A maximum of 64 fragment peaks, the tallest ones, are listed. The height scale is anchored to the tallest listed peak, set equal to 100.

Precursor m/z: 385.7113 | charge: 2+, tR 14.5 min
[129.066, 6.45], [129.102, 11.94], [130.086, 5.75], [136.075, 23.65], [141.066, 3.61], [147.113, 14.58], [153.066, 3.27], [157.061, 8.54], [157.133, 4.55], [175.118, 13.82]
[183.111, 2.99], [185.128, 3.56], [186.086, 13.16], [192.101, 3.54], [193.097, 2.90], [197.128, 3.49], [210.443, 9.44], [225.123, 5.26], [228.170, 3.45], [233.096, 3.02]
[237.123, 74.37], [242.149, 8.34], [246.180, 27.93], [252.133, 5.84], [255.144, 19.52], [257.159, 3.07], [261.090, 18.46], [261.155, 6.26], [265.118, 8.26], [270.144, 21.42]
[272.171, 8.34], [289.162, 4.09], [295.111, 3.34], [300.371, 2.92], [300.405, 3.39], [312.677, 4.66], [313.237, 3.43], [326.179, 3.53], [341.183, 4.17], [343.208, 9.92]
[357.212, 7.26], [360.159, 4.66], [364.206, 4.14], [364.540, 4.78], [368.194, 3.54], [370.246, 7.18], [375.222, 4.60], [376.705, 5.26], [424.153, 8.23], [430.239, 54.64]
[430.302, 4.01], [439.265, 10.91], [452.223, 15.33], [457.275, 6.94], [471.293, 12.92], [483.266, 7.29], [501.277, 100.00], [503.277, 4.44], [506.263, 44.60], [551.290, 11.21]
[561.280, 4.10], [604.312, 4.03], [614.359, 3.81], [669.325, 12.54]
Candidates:
  (fo)-QIASAPR | very likely, 90%
Elemental formula: C32H55N11O11; Precursor mass error: -0.3 ppm; Matched intensity: 38%; Source protein: Photosystem I iron-sulfur center (psaC, P62090); Position in protein: 38-44; Taxon: Arabidopsis thaliana; Residues whose order the peaks leave open: none
Annotation: 129.066 a1, 157.061 b1, 175.118 y1, 242.149 a2, 252.133 b2-H2O, 255.144 y2-NH3, 270.144 b2, 272.171 y2, 326.179 y3-NH3, 341.183 b3, 343.208 y3, 376.705 precursor-H2O(2+), 430.239 y4, 483.266 y5-H2O, 501.277 y5, 614.359 y6

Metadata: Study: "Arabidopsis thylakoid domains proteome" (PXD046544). The analysed material came from Arabidopsis thaliana. The study maps the protein composition of thylakoid membrane domains (grana, grana margins or connecting domain, curvature, stroma lamellae) in Arabidopsis. Thylakoids were fractionated by digitonin solubilisation and differential centrifugation, and fractions were analysed by shotgun proteomics. The two runs here are a grana and a stroma lamellae fraction. Experimental condition: strain: Col-0; genotype: wild type; material: thylakoid stroma lamellae fraction. Digested with trypsin. Instrument used: Q Exactive. Fragmentation used: HCD.